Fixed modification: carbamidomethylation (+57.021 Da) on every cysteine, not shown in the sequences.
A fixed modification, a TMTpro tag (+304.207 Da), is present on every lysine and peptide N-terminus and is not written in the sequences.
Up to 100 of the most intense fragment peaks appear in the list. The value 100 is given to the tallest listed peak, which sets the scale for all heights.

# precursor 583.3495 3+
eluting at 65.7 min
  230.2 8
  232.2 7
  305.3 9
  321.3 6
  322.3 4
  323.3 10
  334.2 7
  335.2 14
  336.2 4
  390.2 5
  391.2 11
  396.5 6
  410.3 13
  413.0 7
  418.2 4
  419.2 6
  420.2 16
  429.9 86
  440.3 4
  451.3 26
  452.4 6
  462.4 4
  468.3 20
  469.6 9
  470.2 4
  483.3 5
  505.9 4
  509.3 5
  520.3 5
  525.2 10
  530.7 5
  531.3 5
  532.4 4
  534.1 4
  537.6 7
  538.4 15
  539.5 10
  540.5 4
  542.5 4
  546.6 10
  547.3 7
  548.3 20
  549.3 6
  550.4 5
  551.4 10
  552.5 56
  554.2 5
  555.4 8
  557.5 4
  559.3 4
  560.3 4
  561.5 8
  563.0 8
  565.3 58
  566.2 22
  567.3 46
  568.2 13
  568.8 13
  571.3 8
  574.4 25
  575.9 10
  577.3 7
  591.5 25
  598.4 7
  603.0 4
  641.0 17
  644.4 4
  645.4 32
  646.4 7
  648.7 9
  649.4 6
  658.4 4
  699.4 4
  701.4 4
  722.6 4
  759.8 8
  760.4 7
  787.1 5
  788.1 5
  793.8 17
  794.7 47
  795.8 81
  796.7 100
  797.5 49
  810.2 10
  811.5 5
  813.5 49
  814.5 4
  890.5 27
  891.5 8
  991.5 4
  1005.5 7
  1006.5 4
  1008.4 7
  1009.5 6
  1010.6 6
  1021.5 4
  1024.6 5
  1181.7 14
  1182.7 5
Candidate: YVPPEGRPPK (almost certain)
Theoretical neutral mass: 1747.0278 Da | Backbone bonds with an ion: 6 of 9 | From protein: RPA-related protein RADX (RADX, Q6NSI4) | Position in protein: 729-738 | Residues whose order the peaks leave open: P3-E5, G6-R7
Peaks accounted for: 323.3 = y3^2+ | 429.9 = y5^2+ | 440.3 = a1 | 451.3 = y1 | 452.4 = y1 isotope | 468.3 = b1 | 531.3 = y2-NH3 | 548.3 = y2 | 552.5 = b7^2+ | 567.3 = b2 | 568.2 = b2 isotope | 591.5 = y8^2+ | 641.0 = y9^2+ | 645.4 = y3 | 649.4 = b9^2+ | 890.5 = b5 | 891.5 = b5 isotope | 1181.7 = y8

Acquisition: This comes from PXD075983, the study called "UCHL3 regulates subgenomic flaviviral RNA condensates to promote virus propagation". Sample organism: Homo sapiens. The study asks which host proteins associate with Zika virus subgenomic flaviviral RNA (sfRNA) during infection. HEK293 cells expressing a BoxB-tagged sfRNA or a control RNA motif together with the BASU biotin ligase were infected with Zika virus or mock-infected, and biotinylated proteins were captured on streptavidin and quantified by isobaric-labelled LC-MS/MS. Conditions of this sample: strain: HEK293; material: streptavidin pulldown of cell lysate; extract: biotinylated proteins (BASU proximity labelling, streptavidin enrichment); mixed conditions: ZIKV sfRNA-BoxB or control RNA motif, Zika virus or mock infection. Digestion was done with trypsin. Precursors were fragmented using CID; instrument: Q Exactive HF. Expect fragment mass errors of up to 0.5 m/z.